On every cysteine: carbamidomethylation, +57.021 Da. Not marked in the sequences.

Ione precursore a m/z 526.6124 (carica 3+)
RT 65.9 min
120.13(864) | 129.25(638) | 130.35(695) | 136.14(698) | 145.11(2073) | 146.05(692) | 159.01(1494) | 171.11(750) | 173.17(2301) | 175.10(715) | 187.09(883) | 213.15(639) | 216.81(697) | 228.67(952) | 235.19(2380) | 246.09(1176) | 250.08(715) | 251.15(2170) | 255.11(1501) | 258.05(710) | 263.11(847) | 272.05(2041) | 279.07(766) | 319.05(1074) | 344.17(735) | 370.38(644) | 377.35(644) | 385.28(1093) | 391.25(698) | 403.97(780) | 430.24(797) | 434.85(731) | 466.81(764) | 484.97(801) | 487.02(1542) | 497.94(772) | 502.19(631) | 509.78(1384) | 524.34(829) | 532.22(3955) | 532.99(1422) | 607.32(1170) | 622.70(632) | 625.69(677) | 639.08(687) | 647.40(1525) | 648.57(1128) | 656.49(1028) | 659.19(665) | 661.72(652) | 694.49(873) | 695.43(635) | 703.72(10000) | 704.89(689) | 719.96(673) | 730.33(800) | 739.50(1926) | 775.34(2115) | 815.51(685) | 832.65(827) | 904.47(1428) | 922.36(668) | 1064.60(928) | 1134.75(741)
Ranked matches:
1. TAWRPYGVDFIPR | very strong
Modifications: none | Formula: C75H108N20O18 | Monoisotopic mass: 1576.8150 Da | Error: +0.2 ppm | Explained intensity: 40% | Bond coverage: 6 of 12 | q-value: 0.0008 | Order taken from the database: T1-A2, W3-Y6, G7-V8, D9-F10
Fragment matches: 120.13 is imm. F, 136.14 is imm. Y, 145.11 is a2, 159.01 is imm. W, 173.17 is b2, 175.10 is y1, 255.11 is y2-NH3, 272.05 is y2, 385.28 is y3, 532.22 is y4 or y9^2, 647.40 is y5, 703.72 is y11^2, 775.34 is b6

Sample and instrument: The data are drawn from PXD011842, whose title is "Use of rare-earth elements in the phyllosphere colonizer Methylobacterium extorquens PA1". Source species: Methylorubrum extorquens PA1. Experimental condition: strain: PA1; material: bacterial cells. The sample was digested using trypsin. For these measurements the instrument was Orbitrap Fusion and fragmentation was done by HCD. Fragment masses are of low resolution, good to about 0.5 m/z.